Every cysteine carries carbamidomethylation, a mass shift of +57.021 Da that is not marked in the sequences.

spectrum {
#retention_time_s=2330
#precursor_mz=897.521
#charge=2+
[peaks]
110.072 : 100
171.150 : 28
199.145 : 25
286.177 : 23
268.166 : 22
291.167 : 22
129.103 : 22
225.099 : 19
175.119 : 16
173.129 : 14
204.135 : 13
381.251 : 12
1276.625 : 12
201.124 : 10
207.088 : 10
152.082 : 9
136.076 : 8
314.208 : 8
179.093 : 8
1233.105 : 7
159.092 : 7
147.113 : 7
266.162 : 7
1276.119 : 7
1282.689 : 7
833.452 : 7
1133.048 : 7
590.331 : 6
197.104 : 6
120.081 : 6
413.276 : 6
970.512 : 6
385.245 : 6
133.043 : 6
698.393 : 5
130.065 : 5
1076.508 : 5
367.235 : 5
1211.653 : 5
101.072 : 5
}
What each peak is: Q immonium = 101.072, H immonium = 110.072, y1-H2O+ = 129.103, y1+ = 147.113, W immonium = 159.092, a2+ = 171.150, internal-SI-CO = 173.129, b2+ = 199.145, internal-SI = 201.124, y2+ = 204.135, internal-HK = 266.162, b3-H2O+ = 268.166, b3+ = 286.177, y3+ = 291.167, internal-SIL = 314.208, b4-H2O+ = 381.251, internal-SILA = 385.245, internal-VSIL = 413.276, y5+ = 590.331, y12++ = 698.393, y7+ = 833.452, y8+ = 970.512, y10+ = 1211.653, y11+ = 1282.689
Ranking: {"VVSILAIQHKDWLSGK": "high"}
Modified residues: none | Molecular formula: C83H136N22O22 | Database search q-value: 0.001 | Neutral mass: 1793.027 Da | Order not shown by the fragments: I7-Q8, K10-D11, W12-L13

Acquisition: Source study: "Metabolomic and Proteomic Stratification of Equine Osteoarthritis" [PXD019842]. Species sampled: Equus caballus. Digest: trypsin. Data acquired on Q Exactive.